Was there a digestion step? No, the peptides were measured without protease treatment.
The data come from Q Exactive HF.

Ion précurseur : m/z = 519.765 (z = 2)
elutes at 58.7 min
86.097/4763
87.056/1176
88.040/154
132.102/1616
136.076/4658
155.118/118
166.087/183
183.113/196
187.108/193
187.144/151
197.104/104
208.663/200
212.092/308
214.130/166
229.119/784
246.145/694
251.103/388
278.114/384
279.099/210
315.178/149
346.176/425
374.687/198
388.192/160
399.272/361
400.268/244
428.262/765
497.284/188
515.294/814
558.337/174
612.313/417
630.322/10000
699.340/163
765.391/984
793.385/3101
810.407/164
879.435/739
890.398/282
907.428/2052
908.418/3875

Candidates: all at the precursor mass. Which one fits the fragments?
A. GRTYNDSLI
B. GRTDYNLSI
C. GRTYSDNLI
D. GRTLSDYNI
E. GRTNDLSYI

Option D. b and y ions matched to peaks: 4 for A, 4 for B, 4 for C, 9 for D and 4 for E.

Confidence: firm
Annotation: 86.097 is imm(L/I); 87.056 is imm(N); 88.040 is imm(D); 132.102 is y1; 136.076 is imm(Y); 197.104 is b2-NH3; 214.130 is b2; 229.119 is y2-NH3; 246.145 is y2; 251.103 is internal DY-CO; 278.114 is internal YN; 279.099 is internal DY; 315.178 is b3; 388.192 is b7-H2O++; 400.268 is a4; 428.262 is b4; 497.284 is b5-H2O; 515.294 is b5; 612.313 is b6-H2O; 630.322 is b6; 765.391 is a7; 793.385 is b7; 879.435 is a8; 890.398 is b8-NH3; 907.428 is b8